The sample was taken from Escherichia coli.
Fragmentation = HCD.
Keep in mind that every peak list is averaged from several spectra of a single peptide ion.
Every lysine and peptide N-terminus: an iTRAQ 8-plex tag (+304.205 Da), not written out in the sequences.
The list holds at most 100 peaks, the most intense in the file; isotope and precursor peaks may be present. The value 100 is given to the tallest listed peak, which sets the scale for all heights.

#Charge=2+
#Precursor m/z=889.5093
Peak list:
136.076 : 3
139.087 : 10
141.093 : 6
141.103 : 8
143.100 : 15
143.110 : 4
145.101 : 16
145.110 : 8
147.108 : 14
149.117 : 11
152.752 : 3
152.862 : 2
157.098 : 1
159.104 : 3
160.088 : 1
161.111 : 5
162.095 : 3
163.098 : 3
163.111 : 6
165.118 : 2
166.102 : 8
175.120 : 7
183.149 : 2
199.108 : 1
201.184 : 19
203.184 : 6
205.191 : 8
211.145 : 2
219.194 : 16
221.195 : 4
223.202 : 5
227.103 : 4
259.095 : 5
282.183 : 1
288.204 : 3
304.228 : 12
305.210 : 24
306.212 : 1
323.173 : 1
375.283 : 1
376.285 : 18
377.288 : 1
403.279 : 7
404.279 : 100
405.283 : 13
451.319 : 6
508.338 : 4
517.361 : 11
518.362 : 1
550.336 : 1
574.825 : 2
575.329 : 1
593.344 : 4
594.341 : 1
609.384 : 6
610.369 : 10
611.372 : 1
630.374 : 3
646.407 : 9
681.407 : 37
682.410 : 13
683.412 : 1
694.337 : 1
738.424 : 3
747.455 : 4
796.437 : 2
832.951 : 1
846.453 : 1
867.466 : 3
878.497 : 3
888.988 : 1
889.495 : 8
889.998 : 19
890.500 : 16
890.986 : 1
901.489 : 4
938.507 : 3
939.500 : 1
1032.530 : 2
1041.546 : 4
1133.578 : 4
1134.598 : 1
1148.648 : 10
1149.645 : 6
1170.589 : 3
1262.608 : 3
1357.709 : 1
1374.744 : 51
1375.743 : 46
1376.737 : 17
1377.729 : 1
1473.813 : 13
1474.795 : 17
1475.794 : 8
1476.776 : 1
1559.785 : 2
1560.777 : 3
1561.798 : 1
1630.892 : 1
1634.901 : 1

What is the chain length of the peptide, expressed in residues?
Number of residues: 14.

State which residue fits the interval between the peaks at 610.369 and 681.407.
The gap comes to 71.038. The residue that fits is alanine (A), residue mass 71.037.

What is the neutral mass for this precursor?
It is 1777.004 Da, since (m/z − 1.00728) × 2 gives that value.

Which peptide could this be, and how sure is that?
VPEPLAADAPPQLR
Reliability: 0.99

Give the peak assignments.
175.120 y1
288.204 y2
610.369 y5
681.407 y6
796.437 y7
867.466 y8
938.507 y9
1148.648 y11
574.825 y11++
1374.744 y13
404.279 b1
630.374 b3
593.344 y5-NH3
1357.709 y13-NH3
1473.813 b12-NH3
376.285 a1
183.149 int(PL-CO)
199.108 int(PE-CO)
211.145 int(PL)
227.103 int(PE)
282.183 int(PLA)
323.173 int(PPQ)
305.210 cleaved tag
306.212 cleaved tag iso1
377.288 a1 iso1
405.283 b1 iso1
575.329 y11++ iso1
594.341 y5-NH3 iso1
611.372 y5 iso1
682.410 y6 iso1
683.412 y6 iso2
939.500 y9 iso1
1149.645 y11 iso1
1375.743 y13 iso1
1376.737 y13 iso2
1377.729 y13 iso3
1474.795 b12-NH3 iso1
1475.794 b12-NH3 iso2
1476.776 b12-NH3 iso3